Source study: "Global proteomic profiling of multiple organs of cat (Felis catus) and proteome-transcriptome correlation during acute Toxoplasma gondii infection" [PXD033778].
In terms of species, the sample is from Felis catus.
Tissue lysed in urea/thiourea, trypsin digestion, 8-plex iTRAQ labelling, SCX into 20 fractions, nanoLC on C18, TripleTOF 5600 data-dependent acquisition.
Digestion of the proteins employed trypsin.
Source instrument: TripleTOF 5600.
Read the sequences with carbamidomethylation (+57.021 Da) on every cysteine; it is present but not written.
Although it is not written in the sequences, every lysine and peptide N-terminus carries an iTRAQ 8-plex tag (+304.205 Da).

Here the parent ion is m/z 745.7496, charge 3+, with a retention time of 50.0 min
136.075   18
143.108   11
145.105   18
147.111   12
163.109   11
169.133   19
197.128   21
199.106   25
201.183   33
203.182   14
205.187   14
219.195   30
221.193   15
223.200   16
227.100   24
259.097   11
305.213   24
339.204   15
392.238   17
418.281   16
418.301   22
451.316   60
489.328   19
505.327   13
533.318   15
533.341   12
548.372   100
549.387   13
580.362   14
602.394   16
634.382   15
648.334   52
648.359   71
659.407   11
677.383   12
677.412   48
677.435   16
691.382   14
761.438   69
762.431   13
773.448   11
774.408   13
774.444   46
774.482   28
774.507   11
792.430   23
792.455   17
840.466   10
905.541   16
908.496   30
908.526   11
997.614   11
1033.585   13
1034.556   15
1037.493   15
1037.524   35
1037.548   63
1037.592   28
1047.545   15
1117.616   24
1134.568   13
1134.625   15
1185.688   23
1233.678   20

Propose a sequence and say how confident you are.
SLEGTLETFLYPEK
Posterior probability: 0.99

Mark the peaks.
y1 +K	451.316
y2 +E	580.362
y3 +P	677.412
y4 +Y	840.466
b1 +S	392.238
b2 +L	505.327
b3 +E	634.382
b4 +G	691.382
b5 +T	792.430
b6 +L	905.541
b7 +E	1034.556
y3-H2O	659.407
b5-H2O	774.444
b8-H2O	1117.616
Y immonium	136.075
tag ion	305.213

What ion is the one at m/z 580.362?
m/z 580.362 corresponds to y2, i.e. the last 2 residues (EK), charge 1+.

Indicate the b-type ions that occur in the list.
b1, b2, b3, b4, b5, b6 and b7.

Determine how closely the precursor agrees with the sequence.
We calculate m/z 745.7505, so the error is -1.2 ppm.

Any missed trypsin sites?
None present.